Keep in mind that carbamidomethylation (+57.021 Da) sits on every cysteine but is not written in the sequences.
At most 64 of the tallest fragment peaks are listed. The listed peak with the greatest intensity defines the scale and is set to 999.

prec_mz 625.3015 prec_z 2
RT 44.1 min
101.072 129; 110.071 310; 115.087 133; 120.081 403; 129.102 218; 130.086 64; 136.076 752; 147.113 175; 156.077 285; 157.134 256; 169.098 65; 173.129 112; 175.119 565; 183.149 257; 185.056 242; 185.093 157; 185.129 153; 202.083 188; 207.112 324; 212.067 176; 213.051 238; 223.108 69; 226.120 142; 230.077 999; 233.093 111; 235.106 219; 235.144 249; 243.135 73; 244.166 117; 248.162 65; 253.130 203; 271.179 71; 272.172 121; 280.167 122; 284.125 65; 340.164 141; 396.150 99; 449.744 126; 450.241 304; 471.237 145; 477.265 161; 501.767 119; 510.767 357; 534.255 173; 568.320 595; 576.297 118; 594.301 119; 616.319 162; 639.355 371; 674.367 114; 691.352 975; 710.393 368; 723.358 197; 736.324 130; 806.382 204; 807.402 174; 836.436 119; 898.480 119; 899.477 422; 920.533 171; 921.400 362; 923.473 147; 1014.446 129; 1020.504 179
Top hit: DNPSIFVHSPH 0.99
Modified residues: none
Formula: C56H80N16O17
Calculated mass: 1248.5887 Da
Error: -0.2 ppm
Bonds covered: 7 of 10
Residues whose order the peaks leave open: D1-N2, F6-H8
Assignments:
y1 156.08
y2 253.13
y3 340.16
y6 723.36
y7 836.44
y8 923.47
y9 2+ 510.77
b2 230.08
b2-H2O 212.07
b2-NH3 213.05
b4-H2O 396.15
a2 202.08
internal FVHS 471.24
Imm-H 110.07
Imm-F 120.08

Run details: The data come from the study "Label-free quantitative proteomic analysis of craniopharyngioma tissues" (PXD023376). Taxonomy: Homo sapiens. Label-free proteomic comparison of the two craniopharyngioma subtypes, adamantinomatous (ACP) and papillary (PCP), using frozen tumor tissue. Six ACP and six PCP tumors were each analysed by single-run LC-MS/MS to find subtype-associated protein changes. Conditions of this sample: material: tumor tissue; clinical group: adamantinomatous craniopharyngioma. Cleavage enzyme: trypsin. Instrument: Q Exactive Plus, HCD.